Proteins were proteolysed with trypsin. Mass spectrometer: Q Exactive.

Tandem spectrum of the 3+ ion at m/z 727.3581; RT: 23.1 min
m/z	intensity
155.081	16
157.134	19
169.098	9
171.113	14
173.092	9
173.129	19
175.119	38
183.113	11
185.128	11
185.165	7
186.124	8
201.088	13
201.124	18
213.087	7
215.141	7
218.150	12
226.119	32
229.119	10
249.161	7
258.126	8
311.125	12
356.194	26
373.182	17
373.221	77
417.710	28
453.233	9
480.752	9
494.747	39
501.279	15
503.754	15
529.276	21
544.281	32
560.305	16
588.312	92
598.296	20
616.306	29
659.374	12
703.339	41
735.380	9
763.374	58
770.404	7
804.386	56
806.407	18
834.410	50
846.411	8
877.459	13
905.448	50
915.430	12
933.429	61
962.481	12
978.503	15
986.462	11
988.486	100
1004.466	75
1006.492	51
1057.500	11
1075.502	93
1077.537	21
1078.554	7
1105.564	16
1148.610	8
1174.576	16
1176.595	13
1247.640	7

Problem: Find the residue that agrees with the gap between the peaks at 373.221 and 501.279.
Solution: A difference of 128.058 is observed; it matches glutamine (Q), residue mass 128.059.

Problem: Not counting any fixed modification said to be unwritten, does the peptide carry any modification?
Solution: No, nothing to report.

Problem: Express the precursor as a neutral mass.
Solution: Neutral mass = 3 × (m/z − 1.00728) = 2179.052 Da.

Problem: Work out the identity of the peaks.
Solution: 988.486 -> b(10)-H2O, 1075.502 -> y(10), 588.312 -> y(5), 373.221 -> y(3), 1004.466 -> y(9), 933.429 -> y(8), 763.374 -> b(7), 804.386 -> y(7), 1006.492 -> b(10), 834.410 -> b(8), 905.448 -> b(9), 703.339 -> y(6), 494.747 -> b(10)-H2O 2+, 175.119 -> y(1), 226.119 -> internal QP, 544.281 -> b(11)-H2O 2+, 616.306 -> b(6), 417.710 -> b(8) 2+, 356.194 -> y(3)-NH3, 529.276 -> b(5), 598.296 -> b(6)-H2O, 173.129 -> internal TV-CO, 201.124 -> internal TV, 373.182 -> b(3), 155.081 -> internal AT-H2O, 1105.564 -> b(11), 1174.576 -> y(11), 503.754 -> b(10) 2+, 978.503 -> a(10), 501.279 -> y(4), 171.113 -> internal VA, 877.459 -> a(9), 1176.595 -> b(12), 201.088 -> internal AE, 183.113 -> internal TV-H2O, 986.462 -> y(9)-H2O, 1057.500 -> y(10)-H2O, 173.092 -> internal AT, 453.233 -> b(9) 2+, 735.380 -> a(7), 1148.610 -> a(12), 1247.640 -> b(13)

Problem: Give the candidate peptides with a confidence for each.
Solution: RSEGVSFAATVAAETDSQPTR
How sure: 99%
Other candidates: none

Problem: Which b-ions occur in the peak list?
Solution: b3, b5, b6, b7, b8, b9, b10, b11, b12 and b13.

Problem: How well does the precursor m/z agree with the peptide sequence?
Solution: Calculated m/z: 727.3575; error: +0.9 ppm.